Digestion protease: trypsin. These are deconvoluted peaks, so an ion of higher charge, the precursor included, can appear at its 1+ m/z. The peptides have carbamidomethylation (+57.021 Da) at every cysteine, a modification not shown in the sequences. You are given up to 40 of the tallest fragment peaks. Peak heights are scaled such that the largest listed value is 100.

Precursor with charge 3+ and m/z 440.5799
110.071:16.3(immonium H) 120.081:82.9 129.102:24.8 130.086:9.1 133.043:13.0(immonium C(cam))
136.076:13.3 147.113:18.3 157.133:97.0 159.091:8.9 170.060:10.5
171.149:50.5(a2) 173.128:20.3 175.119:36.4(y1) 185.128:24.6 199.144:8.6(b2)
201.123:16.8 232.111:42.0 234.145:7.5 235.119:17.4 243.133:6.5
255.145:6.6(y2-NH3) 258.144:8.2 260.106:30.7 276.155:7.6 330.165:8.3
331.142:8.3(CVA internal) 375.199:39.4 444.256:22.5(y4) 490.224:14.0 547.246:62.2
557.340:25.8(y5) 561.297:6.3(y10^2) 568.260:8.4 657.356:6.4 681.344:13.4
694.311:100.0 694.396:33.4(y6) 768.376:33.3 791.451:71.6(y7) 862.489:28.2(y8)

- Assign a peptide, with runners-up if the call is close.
  VVCVAPHLTAPR (99%)

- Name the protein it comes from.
  5'-3' exoribonuclease 1 (LOC118281725, A0A9R0F1X0, Spodoptera frugiperda), residues 1113 to 1124; the same sequence is also encoded elsewhere (other genes: 1).